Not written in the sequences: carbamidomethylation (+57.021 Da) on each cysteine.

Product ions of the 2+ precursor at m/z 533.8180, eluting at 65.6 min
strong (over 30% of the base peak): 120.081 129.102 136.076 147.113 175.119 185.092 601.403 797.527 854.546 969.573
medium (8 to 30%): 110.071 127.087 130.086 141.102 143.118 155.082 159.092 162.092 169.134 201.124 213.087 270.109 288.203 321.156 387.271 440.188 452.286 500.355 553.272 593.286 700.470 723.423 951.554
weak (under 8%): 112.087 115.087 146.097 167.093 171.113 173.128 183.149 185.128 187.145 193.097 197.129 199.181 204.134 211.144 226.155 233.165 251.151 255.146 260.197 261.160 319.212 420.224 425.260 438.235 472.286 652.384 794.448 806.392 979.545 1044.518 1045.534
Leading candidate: PDGPVTIVIR (99%)
Calculated mass: 1065.6182 Da; Backbone bonds with an ion: 9 of 9; Protein match: Pro-interleukin-16 (IL16, Q14005); Measured neutral mass: 1065.621 Da; Residues the ladder does not order: none
Fragment ions: 112.087 is imm(R-17); 127.087 is internal GP-28; 155.082 is internal GP; 169.134 is internal PV-28; 173.128 is internal VT-28; 175.119 is y1; 185.092 is a2; 197.129 is internal PV; 201.124 is internal VT; 213.087 is b2; 270.109 is b3; 288.203 is y2; 387.271 is y3; 500.355 is y4; 601.403 is y5; 700.470 is y6; 797.527 is y7; 854.546 is y8; 951.554 is y9-18; 969.573 is y9

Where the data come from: Taxon: Homo sapiens. Sample conditions: clinical group: histologically normal; time: adult; material: B cells; extract: SDS-PAGE gel protein fractionation; method: gel fractionation, LTQ Orbitrap Elite; fraction: 09. Peptide fragmentation: HCD.